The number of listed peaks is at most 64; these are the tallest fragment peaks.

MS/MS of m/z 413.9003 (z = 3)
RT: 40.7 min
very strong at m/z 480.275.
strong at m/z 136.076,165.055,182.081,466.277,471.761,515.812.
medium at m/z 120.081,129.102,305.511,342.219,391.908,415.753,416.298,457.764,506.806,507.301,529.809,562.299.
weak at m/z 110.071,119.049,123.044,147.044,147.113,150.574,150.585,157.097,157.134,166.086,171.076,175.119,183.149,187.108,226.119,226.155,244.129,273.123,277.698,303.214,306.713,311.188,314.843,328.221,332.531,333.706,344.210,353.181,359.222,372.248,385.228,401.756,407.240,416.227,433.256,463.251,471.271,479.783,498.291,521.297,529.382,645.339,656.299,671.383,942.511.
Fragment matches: 120.081 (immonium F), 136.076 (immonium Y), 182.081 (y(1)), 277.698 (b(4)^2+), 333.706 (b(5)-NH3^2+), 342.219 (b(5)^2+), 407.240 (b(6)-NH3^2+), 415.753 (b(6)^2+), 471.271 (b(7)-H2O^2+), 471.761 (b(7)-NH3^2+), 480.275 (b(7)^2+), 521.297 (b(8)-NH3^2+), 529.809 (b(8)^2+), 942.511 (b(7)-NH3)
Best hit: KLRREFEVY
Chance of being right: 99%
Calculated mass: 1238.6772 Da | Precursor mass error: +1.5 ppm | Bond coverage: 5 of 8 | Protein match: U1 small nuclear ribonucleoprotein 70 kDa (SNRNP70, P08621) | Location: 118-126 | Taxon: Homo sapiens | Residues the ladder does not order: K1-R4
Probably mixed in: RLYEM(+15.99)ILKR/3 at m/z 413.24, with 175.119 (y(1)), 303.214 (y(2)), 416.298 (y(3)), 433.256 (b(3)), 529.382 (y(4)), 562.299 (b(4))

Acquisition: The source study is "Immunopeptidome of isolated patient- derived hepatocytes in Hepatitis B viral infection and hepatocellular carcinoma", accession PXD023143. In terms of species, the sample is from Homo sapiens. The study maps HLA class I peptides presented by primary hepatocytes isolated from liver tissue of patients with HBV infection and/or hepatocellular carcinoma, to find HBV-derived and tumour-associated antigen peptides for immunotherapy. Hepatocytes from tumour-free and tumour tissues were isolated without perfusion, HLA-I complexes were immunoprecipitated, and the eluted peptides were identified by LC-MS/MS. Prep note: protease digestion skipped. MS/MS on Orbitrap Fusion Lumos, fragmentation by HCD.